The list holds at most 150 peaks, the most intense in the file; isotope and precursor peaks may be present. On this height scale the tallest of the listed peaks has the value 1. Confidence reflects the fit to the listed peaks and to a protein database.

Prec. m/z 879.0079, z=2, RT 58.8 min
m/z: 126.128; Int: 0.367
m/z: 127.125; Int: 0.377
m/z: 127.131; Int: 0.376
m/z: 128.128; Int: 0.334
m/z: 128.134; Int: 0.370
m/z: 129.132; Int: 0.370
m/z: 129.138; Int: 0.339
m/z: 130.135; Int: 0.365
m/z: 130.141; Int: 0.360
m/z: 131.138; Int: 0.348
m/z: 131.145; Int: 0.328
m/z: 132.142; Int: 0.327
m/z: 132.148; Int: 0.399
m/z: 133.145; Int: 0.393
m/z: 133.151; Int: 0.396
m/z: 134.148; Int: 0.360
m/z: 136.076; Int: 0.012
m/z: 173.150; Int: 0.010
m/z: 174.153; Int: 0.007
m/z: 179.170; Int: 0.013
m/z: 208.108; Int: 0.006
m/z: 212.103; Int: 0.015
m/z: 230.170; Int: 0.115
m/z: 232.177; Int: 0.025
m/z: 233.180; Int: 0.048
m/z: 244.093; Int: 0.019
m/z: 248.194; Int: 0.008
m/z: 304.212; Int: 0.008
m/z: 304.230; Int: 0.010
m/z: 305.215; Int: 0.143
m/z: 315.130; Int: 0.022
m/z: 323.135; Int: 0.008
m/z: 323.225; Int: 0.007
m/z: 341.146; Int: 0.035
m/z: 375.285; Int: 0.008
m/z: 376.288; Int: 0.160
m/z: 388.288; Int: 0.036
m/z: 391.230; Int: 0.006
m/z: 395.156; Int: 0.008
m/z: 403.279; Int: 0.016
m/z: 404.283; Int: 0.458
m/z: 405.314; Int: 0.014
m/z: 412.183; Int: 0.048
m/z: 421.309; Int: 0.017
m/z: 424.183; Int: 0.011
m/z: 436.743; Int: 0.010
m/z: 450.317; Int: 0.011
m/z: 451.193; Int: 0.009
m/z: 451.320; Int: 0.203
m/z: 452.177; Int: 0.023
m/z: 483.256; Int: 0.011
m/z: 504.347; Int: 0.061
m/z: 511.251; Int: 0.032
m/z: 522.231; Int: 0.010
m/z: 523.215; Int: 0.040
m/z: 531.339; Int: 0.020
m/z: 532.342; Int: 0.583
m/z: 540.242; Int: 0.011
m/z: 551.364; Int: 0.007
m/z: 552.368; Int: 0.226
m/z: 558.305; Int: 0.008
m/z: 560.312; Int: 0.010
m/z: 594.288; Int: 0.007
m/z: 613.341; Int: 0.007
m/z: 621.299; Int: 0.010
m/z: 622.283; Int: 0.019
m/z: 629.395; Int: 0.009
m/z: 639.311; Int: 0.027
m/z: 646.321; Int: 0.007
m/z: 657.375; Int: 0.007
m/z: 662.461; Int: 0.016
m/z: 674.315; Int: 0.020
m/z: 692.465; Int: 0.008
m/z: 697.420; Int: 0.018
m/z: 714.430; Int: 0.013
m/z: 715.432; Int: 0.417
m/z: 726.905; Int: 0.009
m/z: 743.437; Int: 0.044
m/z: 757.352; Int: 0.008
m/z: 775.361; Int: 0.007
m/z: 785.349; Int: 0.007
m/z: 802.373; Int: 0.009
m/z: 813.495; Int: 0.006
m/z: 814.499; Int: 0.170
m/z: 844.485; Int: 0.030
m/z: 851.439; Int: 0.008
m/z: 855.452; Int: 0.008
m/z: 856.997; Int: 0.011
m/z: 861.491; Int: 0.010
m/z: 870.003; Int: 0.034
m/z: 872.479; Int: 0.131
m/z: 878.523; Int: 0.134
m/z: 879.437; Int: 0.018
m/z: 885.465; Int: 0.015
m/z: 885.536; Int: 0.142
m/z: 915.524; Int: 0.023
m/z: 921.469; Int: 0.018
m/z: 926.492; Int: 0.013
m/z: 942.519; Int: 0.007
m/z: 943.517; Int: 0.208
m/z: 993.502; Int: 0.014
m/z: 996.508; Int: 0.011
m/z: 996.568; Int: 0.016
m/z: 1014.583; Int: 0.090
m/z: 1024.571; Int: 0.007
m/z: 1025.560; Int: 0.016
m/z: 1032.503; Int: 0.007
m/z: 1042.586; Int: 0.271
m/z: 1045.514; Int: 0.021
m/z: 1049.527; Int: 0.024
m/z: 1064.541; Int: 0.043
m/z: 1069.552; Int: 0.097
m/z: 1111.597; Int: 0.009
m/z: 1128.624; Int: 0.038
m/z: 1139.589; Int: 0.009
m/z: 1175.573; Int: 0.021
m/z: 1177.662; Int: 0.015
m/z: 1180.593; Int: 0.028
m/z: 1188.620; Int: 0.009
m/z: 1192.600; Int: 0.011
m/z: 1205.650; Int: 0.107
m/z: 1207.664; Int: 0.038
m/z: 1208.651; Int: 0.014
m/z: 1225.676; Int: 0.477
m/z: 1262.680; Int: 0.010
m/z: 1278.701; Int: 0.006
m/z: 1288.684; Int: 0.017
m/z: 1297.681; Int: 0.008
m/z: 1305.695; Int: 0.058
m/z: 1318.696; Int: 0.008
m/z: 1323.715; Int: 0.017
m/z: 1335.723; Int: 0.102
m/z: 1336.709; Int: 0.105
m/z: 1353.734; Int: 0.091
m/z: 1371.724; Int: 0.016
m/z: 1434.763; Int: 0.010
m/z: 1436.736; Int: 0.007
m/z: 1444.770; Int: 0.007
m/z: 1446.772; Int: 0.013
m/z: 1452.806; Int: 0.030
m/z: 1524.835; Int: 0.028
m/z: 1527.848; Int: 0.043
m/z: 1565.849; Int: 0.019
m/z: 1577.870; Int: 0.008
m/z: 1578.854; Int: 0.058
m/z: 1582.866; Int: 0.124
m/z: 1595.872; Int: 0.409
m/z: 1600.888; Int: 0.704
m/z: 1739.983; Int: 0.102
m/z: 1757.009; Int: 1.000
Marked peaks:
1757.009	precursor
532.342	b2
1225.676	y8
404.283	b1
715.432	y3
132.148	reporter
133.151	reporter
133.145	reporter
127.125	reporter
127.131	reporter
128.134	reporter
129.132	reporter
126.128	reporter
130.135	reporter
130.141	reporter
134.148	reporter
131.138	reporter
129.138	reporter
128.128	reporter
131.145	reporter
132.142	reporter
1042.586	b7
552.368	y2
943.517	b6
451.320	y1
814.499	y4
376.288	a1
305.215	cleaved tag
885.536	y5
872.479	b5
1205.650	b8
1336.709	y9-NH3
1335.723	y9-H2O
1353.734	y9
1014.583	y6
504.347	a2
412.183	int(PNEA)
743.437	b4
1207.664	y8-H2O
1128.624	y7
341.146	int(PNE)
870.003	precursor-H2O^2
511.251	int(PNEAV)
844.485	a5
915.524	a6
315.130	int(NEA)
674.315	int(PNEAVY)
244.093	int(NE)
697.420	y3-H2O
1288.684	b9-H2O
996.568	y6-H2O
1025.560	b7-NH3
1177.662	a8
212.103	int(PN)
1208.651	y8-NH3
926.492	b6-NH3
136.076	imm Y
1111.597	y7-NH3
629.395	b3
1188.620	b8-NH3
323.135	int(PNE-H2O)
855.452	b5-NH3
613.341	y8^2
1024.571	b7-H2O
Proposed sequence: [TMTpro]-VQPNEAVYTK[TMTpro]
Estimated confidence: 0.99
Modifications: a TMTpro tag on the N-terminus and a TMTpro tag on K10 | Chemical formula: C67[13C]14H131N15[15N]4O23 | Theoretical neutral mass: 1756.0016 Da | Share of listed intensity explained: 80% | Cleavages seen: 9 of 9 | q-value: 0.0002 | Protein: Glucose-6-phosphate 1-dehydrogenase (G6pdx, P05370) | Neutral mass: 1756.001 Da | Residues whose order the peaks leave open: none

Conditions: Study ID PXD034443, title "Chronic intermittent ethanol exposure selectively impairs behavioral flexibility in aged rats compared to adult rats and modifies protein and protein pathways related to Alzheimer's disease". This one is from Rattus norvegicus. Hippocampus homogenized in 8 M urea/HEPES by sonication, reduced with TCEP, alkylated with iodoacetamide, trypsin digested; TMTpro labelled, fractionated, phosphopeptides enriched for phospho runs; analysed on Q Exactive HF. Experimental condition: material: hippocampus; time: young adult (8 weeks old at start); tmt mix: ethanol gavage and water gavage rats; fraction: 3. Protein digestion was performed with trypsin. Acquisition instrument: Q Exactive HF.